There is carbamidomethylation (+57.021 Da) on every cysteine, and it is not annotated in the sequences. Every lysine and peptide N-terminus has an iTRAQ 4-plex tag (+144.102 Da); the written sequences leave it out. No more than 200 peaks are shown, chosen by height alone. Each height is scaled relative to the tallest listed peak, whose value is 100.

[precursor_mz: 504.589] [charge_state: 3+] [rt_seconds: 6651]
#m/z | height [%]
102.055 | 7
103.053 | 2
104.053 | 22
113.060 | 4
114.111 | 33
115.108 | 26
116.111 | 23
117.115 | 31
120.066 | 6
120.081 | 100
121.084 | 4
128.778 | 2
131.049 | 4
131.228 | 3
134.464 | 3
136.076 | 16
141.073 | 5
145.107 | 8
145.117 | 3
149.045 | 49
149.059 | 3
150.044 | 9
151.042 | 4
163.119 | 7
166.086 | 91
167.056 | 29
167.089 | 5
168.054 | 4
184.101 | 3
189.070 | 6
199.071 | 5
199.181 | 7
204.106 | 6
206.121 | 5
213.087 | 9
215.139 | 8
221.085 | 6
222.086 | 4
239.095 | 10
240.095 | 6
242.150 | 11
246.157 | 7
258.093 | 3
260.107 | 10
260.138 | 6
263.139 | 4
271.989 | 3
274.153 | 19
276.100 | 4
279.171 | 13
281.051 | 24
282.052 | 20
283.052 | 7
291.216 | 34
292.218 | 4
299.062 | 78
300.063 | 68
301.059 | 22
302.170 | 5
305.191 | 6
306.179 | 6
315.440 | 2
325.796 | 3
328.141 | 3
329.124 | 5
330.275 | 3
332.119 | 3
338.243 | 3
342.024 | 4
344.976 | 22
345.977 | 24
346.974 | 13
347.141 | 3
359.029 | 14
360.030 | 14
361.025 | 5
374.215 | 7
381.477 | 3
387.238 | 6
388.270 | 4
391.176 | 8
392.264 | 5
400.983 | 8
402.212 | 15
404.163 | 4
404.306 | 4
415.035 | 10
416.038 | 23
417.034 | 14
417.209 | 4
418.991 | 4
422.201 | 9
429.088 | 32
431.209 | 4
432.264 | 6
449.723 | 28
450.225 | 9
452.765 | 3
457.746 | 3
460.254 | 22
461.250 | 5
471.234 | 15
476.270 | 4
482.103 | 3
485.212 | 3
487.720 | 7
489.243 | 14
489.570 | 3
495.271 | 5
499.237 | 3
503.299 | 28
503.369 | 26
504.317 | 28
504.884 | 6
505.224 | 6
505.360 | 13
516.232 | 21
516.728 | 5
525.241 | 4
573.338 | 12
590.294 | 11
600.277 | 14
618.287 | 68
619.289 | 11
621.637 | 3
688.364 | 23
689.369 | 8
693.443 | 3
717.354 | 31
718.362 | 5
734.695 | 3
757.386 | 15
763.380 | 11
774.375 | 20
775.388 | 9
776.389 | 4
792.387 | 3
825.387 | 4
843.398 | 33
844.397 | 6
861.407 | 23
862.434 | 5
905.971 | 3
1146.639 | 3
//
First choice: EQSEVGSMGALLF (99%)
Modifications: only the fixed ones | Monoisotopic mass: 1510.7459 Da | Share of listed intensity explained: 38% | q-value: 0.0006 | Protein: Protein transport protein Sec61 subunit alpha isoform 1 (SEC61A1, P61619) | Protein positions: 464-476 | Taxon: Homo sapiens
What each peak is: 102.055 [imm E], 104.053 [imm M], 114.111 [reporter ion], 115.108 [reporter ion], 116.111 [reporter ion], 117.115 [reporter ion], 120.081 [imm F], 121.084 [imm F iso1], 166.086 [y1], 167.089 [y1 iso1], 242.150 [int GAL], 246.157 [a1], 260.107 [int MGA], 274.153 [b1], 276.100 [int GSM], 279.171 [y2], 347.141 [int SMGA], 374.215 [a2], 402.212 [b2], 461.250 [a3], 471.234 [b3-H2O], 489.243 [b3], 590.294 [a4], 600.277 [b4-H2O], 618.287 [b4], 619.289 [b4 iso1], 717.354 [b5], 718.362 [b5 iso1], 774.375 [b6], 843.398 [b7-H2O], 844.397 [b7-H2O iso1], 861.407 [b7]

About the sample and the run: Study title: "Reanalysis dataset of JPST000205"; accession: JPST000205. The analysed material came from Homo sapiens. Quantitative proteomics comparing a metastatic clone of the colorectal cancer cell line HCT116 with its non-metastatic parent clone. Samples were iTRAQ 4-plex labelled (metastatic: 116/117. Proteins were proteolysed with trypsin. Tandem mass spectra were obtained on LTQ Orbitrap Velos.